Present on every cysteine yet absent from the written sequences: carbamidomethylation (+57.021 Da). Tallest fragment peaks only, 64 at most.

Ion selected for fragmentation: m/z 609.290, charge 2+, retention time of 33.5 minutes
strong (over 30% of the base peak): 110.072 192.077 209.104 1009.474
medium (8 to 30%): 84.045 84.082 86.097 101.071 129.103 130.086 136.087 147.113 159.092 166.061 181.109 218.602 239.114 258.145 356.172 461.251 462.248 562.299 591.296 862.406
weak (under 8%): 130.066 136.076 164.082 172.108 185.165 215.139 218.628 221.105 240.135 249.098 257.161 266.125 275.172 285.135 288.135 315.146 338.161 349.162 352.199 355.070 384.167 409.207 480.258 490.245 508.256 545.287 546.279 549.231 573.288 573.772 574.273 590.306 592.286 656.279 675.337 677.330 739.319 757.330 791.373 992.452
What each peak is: 209.104 -> b2; 110.072 -> imm(H); 1009.474 -> y8; 356.172 -> b3; 181.109 -> a2; 159.092 -> imm(W); 862.406 -> y7; 147.113 -> y1; 101.071 -> imm(Q); 129.103 -> y1-H2O; 258.145 -> y2-NH3; 461.251 -> y3; 130.086 -> y1-NH3; 84.045 -> imm(Q-NH3); 84.082 -> imm(K-NH3); 562.299 -> y4; 275.172 -> y2; 757.330 -> b7; 574.273 -> y9(2+) M+1; 257.161 -> y2-H2O; 573.772 -> y9(2+); 791.373 -> y6; 285.135 -> internal HF; 739.319 -> b7-H2O; 992.452 -> y8-NH3; 338.161 -> b3-H2O; 315.146 -> internal WQ; 288.135 -> internal TW; 656.279 -> b6; 677.330 -> y5
Sequences that fit:
1) AHFANDTWQK | secure
PTMs: none
Calculated mass: 1216.5625 Da
Share of listed intensity explained: 66%
Backbone bonds with an ion: 9 of 9
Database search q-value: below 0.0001
Protein match: Synaptic plasticity regulator PANTS (Dmel\CG15908, Q4QPU3)
Protein positions: 98-107
Neutral mass: 1216.565 Da
Order not fixed by the main ion series: none

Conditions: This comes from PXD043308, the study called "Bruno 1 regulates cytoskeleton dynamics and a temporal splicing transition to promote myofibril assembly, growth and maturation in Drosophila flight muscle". Origin (species): Drosophila melanogaster. The peptides result from digestion with trypsin. Mass spectrometer: Q Exactive HF. Fragmentation method: HCD.